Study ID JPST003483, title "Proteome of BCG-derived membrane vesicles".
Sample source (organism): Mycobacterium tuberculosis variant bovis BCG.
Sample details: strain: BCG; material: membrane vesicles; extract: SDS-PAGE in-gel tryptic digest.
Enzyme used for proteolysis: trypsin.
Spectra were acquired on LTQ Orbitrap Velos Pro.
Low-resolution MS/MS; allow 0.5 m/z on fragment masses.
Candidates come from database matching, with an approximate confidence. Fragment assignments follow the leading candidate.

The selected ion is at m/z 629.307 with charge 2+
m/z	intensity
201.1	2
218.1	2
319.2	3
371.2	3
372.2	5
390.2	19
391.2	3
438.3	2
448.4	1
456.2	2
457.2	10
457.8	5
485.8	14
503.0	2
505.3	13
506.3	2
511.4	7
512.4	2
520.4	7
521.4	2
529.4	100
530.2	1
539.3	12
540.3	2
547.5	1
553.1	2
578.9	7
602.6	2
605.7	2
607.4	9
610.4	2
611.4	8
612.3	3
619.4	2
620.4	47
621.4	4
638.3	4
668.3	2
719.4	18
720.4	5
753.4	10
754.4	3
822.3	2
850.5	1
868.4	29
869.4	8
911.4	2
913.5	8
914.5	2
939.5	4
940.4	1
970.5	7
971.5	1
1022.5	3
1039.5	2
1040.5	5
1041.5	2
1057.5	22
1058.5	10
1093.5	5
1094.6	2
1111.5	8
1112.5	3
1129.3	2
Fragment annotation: [(218.1, "y(2)"), (319.2, "y(3)"), (390.2, "y(4)"), (505.3, "y(5)"), (719.4, "y(7)"), (913.5, "y(8)"), (457.2, "y(8)^2"), (970.5, "y(9)"), (485.8, "y(9)^2"), (1057.5, "y(10)"), (529.4, "y(10)^2"), (578.9, "y(11)^2"), (539.3, "b(5)"), (638.3, "b(6)"), (753.4, "b(7)"), (868.4, "b(8)"), (939.5, "b(9)"), (1111.5, "b(11)"), (372.2, "y(4)-H2O"), (1022.5, "b(10)-H2O"), (1093.5, "b(11)-H2O"), (511.4, "a(5)"), (391.2, "y(4) M+1"), (506.3, "y(5) M+1"), (540.3, "b(5) M+1"), (720.4, "y(7) M+1"), (754.4, "b(7) M+1"), (869.4, "b(8) M+1"), (914.5, "y(8) M+1"), (940.4, "b(9) M+1"), (971.5, "y(9) M+1"), (1058.5, "y(10) M+1"), (1094.6, "b(11)-H2O M+1"), (1112.5, "b(11) M+1")]
Peptide: TVSGH[Carbamidomethyl]VDDATAK (very likely)
Calculated monoisotopic mass: 1256.5997 Da; Matched intensity: 74%; Bond coverage: 11 of 11; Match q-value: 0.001; Precursor neutral mass: 1256.599 Da